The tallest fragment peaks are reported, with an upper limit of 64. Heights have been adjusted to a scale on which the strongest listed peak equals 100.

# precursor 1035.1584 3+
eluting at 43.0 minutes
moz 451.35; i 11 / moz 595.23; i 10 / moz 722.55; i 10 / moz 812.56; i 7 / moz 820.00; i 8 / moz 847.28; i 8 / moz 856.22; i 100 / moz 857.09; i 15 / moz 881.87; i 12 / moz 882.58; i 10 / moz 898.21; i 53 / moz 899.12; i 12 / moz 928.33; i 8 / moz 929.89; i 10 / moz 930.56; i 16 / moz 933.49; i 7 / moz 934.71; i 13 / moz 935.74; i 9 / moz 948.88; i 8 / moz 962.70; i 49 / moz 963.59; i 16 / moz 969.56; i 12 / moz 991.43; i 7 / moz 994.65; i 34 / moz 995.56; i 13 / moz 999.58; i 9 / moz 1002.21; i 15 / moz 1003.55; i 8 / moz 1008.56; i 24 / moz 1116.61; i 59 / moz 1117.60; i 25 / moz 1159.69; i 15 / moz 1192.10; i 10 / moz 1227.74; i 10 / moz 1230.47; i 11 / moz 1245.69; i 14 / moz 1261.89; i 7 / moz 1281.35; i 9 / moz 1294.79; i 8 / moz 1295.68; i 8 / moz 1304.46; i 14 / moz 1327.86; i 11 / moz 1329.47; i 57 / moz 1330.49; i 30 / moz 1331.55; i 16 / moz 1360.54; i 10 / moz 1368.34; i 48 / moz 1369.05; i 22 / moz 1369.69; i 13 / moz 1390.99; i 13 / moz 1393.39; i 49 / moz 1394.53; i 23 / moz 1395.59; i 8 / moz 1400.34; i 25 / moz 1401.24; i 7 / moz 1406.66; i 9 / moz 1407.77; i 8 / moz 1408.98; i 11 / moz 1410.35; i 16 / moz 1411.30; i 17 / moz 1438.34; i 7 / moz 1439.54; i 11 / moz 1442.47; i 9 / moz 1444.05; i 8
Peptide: (+42.01)-AM(+15.99)AEGERTEC(+57.02)AEPPRDEPPAEGTLK(+304.21) (90%)
Precursor mass error: -0.2 ppm; Cleavages seen: 8 of 24; From protein: Serine/threonine-protein phosphatase 5 (Ppp5c, P53042); Location: 2-26; Measured neutral mass: 3102.453 Da; Order taken from the database: A1-E4, G5-E6, R7-E12, P13-R15, P18-E21, G22-L24
Fragment ions:
m/z 451.35: y1
m/z 722.55: y4
m/z 820.00: y19^3
m/z 856.22: y13^2
m/z 881.87: y21^3
m/z 929.89: b16^2
m/z 994.65: b17^2
m/z 1116.61: y8
m/z 1117.60: y8 13C
m/z 1227.74: y9-H2O
m/z 1245.69: y9
m/z 1360.54: y10
m/z 1393.39: b12
m/z 1394.53: b12 13C

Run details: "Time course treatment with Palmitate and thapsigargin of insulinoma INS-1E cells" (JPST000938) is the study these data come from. Source species: Rattus rattus. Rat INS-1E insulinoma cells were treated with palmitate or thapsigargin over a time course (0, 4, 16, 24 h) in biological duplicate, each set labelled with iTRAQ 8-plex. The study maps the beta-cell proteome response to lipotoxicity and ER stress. Conditions of this sample: material: INS-1E insulinoma cells; strain: INS-1E. Protein digestion was performed with trypsin. These are CID spectra acquired on LTQ Orbitrap Velos. Fragment masses are of low resolution, good to about 0.5 m/z.